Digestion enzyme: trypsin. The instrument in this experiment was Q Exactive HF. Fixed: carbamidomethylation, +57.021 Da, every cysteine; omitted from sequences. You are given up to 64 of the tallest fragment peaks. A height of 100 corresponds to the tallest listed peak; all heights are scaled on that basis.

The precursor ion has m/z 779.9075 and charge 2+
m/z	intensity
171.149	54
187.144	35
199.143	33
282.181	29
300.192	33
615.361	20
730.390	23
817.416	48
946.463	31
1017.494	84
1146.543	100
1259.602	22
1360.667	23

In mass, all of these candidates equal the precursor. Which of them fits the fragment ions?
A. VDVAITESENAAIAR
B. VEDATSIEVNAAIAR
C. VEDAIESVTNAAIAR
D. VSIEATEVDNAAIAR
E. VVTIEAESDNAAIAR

E.

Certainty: 0.99
Fragment assignments: 615.361 (y6), 730.390 (y7), 817.416 (y8), 946.463 (y9), 1017.494 (y10), 1146.543 (y11), 1259.602 (y12), 1360.667 (y13), 199.143 (b2), 300.192 (b3), 282.181 (b3-H2O), 171.149 (a2)